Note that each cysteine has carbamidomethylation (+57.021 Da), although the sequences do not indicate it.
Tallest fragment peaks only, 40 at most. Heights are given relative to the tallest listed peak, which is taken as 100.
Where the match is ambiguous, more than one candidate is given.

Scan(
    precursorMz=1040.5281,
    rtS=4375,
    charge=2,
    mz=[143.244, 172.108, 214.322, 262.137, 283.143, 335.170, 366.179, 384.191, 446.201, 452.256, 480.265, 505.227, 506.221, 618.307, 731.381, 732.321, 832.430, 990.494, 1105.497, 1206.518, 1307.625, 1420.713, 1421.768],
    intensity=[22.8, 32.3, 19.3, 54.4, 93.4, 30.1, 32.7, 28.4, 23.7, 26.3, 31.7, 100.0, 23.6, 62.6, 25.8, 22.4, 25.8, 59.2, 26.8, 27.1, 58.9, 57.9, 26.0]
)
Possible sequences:
1) YPGQTLITTDGTTLLGADDK: 90%
Modifications: none; Molecular formula: C90H146N22O34; Calculated monoisotopic mass: 2079.0372 Da; Error: +2.1 ppm; Matched intensity: 51%; Protein: Peptidase T (pepT, Q04KS5)
Matched peaks: y2 at 262.137, b4 at 446.201, y5 at 505.227, y6 at 618.307, y7 at 731.381, y8 at 832.430, y10 at 990.494, y13 at 1307.625, y14 at 1420.713

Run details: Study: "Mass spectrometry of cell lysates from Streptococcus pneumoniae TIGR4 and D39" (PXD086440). The study's record names Streptococcus pneumoniae TIGR4 and Streptococcus pneumoniae D39. Protease: trypsin. Instrument of acquisition: Q Exactive HF.